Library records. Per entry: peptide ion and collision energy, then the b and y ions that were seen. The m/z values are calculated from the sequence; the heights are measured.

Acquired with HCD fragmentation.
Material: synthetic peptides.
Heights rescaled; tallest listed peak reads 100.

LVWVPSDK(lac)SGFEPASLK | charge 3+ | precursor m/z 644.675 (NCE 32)
	147.11:59 = y1
	213.16:82 = b2
	258.16:45 = y5^2+
	260.20:22 = y2
	347.23:22 = y3
	396.22:3 = y7^2+
	399.24:22 = b3
	418.27:7 = y4
	468.25:4 = y9^2+
	515.32:79 = y5
	568.30:8 = y10^2+
	644.36:30 = y6
	669.33:12 = y12^2+
	682.39:1 = b6
	709.35:7 = b12^2+
	717.86:89 = y13^2+
	757.88:3 = b13^2+
	767.39:6 = y14^2+
	791.43:26 = y7
	848.45:100 = y8
	935.48:62 = y9
	997.54:2 = b8
	1084.57:8 = b9
	1135.60:4 = y10
	1250.63:9 = y11
	1337.66:1 = y12
	1434.71:22 = y13

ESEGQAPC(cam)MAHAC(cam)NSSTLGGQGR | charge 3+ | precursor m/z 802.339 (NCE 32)
	175.12:22 = y1
	217.08:19 = b2
	232.14:7 = y2
	346.12:4 = b3
	360.20:2 = y3
	417.22:3 = y4
	474.24:24 = y5
	531.20:3 = b5
	587.33:10 = y6
	672.81:12 = y13^2+
	708.33:6 = y14^2+
	773.85:5 = y15^2+
	775.41:9 = y8
	853.86:10 = y16^2+
	862.44:4 = y9
	902.39:100 = y17^2+
	937.91:64 = y18^2+
	976.48:10 = y10
	1001.94:2 = y19^2+
	1030.45:25 = y20^2+
	1094.97:2 = y21^2+
	1136.51:11 = y11
	1207.55:15 = y12
	1344.61:13 = y13
	1415.64:3 = y14
	1546.68:2 = y15
	1803.77:1 = y17

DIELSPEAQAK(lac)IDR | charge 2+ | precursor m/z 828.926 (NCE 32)
	175.12:63 = y1
	229.12:53 = b2
	290.15:4 = y2
	358.16:73 = b3
	403.23:6 = y3
	437.24:5 = y7^2+
	471.24:20 = b4
	550.29:20 = y9^2+
	558.28:6 = b5
	593.81:6 = y10^2+
	603.35:8 = y4
	674.38:3 = y5
	771.41:3 = y13^2+
	784.37:1 = b7
	802.44:1 = y6
	873.48:21 = y7
	1002.52:7 = y8
	1054.51:7 = b10
	1099.57:100 = y9
	1186.61:52 = y10
	1299.69:4 = y11
	1367.71:1 = b12
	1428.73:3 = y12

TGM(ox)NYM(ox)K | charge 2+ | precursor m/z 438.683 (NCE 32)
	147.11:77 = y1
	159.08:100 = b2
	294.15:69 = y2
	457.21:64 = y3
	571.25:12 = y4
	583.22:12 = b5
	718.29:28 = y5
	730.25:18 = b6
	775.31:60 = y6

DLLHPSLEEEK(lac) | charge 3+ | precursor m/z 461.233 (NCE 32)
	110.07:32 = y1^2+
	219.13:7 = y1
	229.12:26 = b2
	239.11:1 = y3^2+
	240.13:4 = b4^2+
	303.63:1 = y4^2+
	332.18:3 = b6^2+
	342.20:2 = b3
	360.18:1 = y5^2+
	452.22:18 = y7^2+
	479.26:2 = b4
	520.75:28 = y8^2+
	577.29:20 = y9^2+
	582.28:2 = b10^2+
	606.26:12 = y4
	633.83:2 = y10^2+
	719.35:7 = y5
	806.38:11 = y6
	903.43:100 = y7

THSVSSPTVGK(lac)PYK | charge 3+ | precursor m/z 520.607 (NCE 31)
	147.11:79 = y1
	239.11:35 = b2
	310.18:40 = y2
	326.15:18 = b3
	382.22:2 = y6^2+
	407.23:100 = y3
	425.21:2 = b4
	477.24:3 = b10^2+
	512.25:34 = b5
	599.28:16 = b6
	607.34:8 = y4
	664.37:60 = y5
	763.43:26 = y6
	797.38:19 = b8
	864.48:26 = y7
	896.45:5 = b9
	1153.58:3 = b11

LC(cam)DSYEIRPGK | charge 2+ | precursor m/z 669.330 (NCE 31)
	147.11:9 = y1
	204.13:4 = y2
	274.12:48 = b2
	301.19:29 = y3
	350.21:1 = y6^2+
	389.15:17 = b3
	431.74:2 = y7^2+
	457.29:28 = y4
	475.26:4 = y8^2+
	476.18:7 = b4
	519.24:1 = b8^2+
	532.77:6 = y9^2+
	570.37:34 = y5
	612.79:40 = y10^2+
	639.24:1 = b5
	699.41:38 = y6
	768.29:6 = b6
	862.48:28 = y7
	881.37:1 = b7
	949.51:47 = y8
	1037.47:10 = b8
	1064.54:100 = y9
	1191.55:1 = b10
	1224.57:16 = y10

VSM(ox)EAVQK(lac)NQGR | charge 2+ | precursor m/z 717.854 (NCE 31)
	175.12:13 = y1
	187.11:6 = b2
	232.14:24 = y2
	334.14:9 = b3
	360.20:7 = y3
	401.71:6 = y6^2+
	463.19:13 = b4
	474.24:26 = y4
	534.22:23 = b5
	551.29:2 = y9^2+
	624.80:1 = y10^2+
	674.36:30 = y5
	761.35:1 = b7
	802.42:62 = y6
	901.48:100 = y7
	972.52:41 = y8
	1101.56:28 = y9

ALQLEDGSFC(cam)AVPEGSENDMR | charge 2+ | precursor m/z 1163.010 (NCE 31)
	175.12:9 = y1
	185.13:6 = b2
	306.16:16 = y2
	313.19:23 = b3
	421.19:2 = y3
	426.27:5 = b4
	535.23:2 = y4
	555.31:5 = b5
	664.27:1 = y5
	670.34:2 = b6
	727.36:1 = b7
	751.30:5 = y6
	808.33:13 = y7
	814.39:7 = b8
	937.37:4 = y8
	961.46:3 = b9
	1034.42:100 = y9
	1121.49:2 = b10
	1133.49:11 = y10
	1192.53:2 = b11
	1204.53:5 = y11
	1291.60:1 = b12
	1364.56:6 = y12
	1511.63:3 = y13
	1655.68:2 = y15
	1770.71:2 = y16
	1899.75:1 = y17

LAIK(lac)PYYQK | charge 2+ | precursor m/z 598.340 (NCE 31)
	147.11:23 = y1
	185.13:44 = b2
	275.17:10 = y2
	298.21:5 = b3
	301.15:1 = y4^2+
	349.68:1 = y5^2+
	438.23:21 = y3
	449.74:14 = y6^2+
	498.33:5 = b4
	506.28:12 = y7^2+
	541.80:1 = y8^2+
	601.30:7 = y4
	698.35:100 = y5
	758.44:6 = b6
	898.47:33 = y6
	921.51:2 = b7
	1011.55:19 = y7
	1082.59:8 = y8